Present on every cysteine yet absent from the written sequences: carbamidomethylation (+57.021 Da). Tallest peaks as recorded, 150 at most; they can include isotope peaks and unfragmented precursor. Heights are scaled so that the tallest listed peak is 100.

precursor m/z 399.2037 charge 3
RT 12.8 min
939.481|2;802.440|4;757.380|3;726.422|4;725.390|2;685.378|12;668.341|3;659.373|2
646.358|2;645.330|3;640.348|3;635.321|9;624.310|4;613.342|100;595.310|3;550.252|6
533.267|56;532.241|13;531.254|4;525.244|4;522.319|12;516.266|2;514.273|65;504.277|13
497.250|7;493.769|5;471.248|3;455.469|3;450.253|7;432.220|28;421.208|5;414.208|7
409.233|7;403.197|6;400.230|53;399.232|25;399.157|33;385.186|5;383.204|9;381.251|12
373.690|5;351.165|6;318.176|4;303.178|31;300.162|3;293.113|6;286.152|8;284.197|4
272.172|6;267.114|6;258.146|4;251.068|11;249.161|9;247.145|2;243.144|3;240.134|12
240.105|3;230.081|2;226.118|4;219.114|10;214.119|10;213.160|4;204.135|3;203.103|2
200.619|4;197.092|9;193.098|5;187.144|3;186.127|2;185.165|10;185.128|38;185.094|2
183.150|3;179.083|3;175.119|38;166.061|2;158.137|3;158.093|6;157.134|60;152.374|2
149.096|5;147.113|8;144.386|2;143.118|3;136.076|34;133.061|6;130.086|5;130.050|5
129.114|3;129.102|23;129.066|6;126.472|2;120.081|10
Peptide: EKYEITEQR, probability 99%
Mods: none | Elemental formula: C51H82N14O19 | Precursor error: +1.0 ppm | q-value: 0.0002 | From protein: Large ribosomal subunit protein eL6 (RPL6, Q02878) | Protein positions: 238-246 | Neutral mass: 1194.589 Da | Order taken from the database: E1-K2
Ion assignments:
- immonium R, 129.114
- immonium Y, 136.076
- y1-NH3, 158.093
- y1, 175.119
- b2-H2O, 240.134
- b2, 258.146
- b4-NH3²⁺, 267.114
- y2-NH3, 286.152
- y2, 303.178
- b6-H2O²⁺, 373.690
- b3-H2O, 403.197
- y3-H2O, 414.208
- b3, 421.208
- y3, 432.220
- b4-H2O, 532.241
- y4, 533.267
- b4, 550.252
- b5-H2O, 645.330
- y5, 646.358
- y6-H2O, 757.380

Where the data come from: Derived from Homo sapiens. Sample conditions: material: laser-microdissected glomeruli (FFPE kidney biopsy). For digestion, trypsin was used.